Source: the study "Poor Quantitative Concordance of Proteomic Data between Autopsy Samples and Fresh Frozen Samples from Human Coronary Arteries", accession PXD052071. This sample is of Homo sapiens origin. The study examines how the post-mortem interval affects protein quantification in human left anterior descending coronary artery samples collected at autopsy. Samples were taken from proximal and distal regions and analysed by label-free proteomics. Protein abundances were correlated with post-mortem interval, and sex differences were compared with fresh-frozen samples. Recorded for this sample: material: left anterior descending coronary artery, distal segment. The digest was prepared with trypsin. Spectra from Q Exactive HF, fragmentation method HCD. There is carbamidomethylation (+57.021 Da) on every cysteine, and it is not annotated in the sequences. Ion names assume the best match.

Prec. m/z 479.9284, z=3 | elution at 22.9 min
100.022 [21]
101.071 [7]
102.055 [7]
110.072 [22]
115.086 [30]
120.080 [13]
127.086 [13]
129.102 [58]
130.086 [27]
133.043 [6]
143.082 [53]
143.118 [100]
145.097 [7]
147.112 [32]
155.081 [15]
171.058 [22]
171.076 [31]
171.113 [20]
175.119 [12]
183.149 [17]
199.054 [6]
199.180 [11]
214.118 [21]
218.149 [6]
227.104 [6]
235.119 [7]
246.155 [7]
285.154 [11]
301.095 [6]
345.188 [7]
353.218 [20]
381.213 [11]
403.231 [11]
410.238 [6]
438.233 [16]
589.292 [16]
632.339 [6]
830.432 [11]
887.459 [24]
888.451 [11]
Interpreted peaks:
m/z 143.118: a2
m/z 129.102: y1-H2O
m/z 147.112: y1
m/z 130.086: y1-NH3
m/z 887.459: y9
m/z 171.113: b2
m/z 589.292: y6
m/z 438.233: b5
m/z 403.231: y4
m/z 381.213: internal LP(+15.99)GP
m/z 830.432: y8
m/z 101.071: immonium Q
m/z 102.055: immonium E
m/z 410.238: a5
Match: GLP(+15.99)GPIGP(+15.99)KGEAGQK
P(correct): 0.70
Measured neutral mass: 1436.763 Da